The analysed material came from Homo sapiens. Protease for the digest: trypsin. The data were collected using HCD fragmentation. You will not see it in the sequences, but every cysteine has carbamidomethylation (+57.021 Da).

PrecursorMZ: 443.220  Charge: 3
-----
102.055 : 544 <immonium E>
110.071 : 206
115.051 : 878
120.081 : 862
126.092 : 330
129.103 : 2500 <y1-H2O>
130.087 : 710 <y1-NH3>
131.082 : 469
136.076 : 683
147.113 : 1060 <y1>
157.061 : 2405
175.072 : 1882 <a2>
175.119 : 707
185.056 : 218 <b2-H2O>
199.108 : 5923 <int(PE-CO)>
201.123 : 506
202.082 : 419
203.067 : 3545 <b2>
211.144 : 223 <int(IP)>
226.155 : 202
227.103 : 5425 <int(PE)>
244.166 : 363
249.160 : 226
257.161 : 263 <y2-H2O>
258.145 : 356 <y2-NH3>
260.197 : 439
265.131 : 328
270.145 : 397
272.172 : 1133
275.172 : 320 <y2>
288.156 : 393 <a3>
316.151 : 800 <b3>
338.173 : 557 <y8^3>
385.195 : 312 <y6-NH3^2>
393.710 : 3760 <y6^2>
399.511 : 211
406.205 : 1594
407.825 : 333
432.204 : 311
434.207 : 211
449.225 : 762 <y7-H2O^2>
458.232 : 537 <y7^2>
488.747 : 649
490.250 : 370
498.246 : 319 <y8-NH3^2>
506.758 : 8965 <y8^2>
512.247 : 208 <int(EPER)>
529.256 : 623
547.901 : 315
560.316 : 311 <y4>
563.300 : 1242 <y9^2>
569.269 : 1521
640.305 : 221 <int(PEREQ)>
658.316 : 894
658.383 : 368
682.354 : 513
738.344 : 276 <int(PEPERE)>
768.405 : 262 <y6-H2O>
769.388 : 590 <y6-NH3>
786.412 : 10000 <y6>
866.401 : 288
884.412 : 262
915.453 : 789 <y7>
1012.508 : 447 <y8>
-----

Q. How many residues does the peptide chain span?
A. A total of 11 residues.

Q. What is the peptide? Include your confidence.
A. SDIPEPEREQK
Estimated confidence: 0.99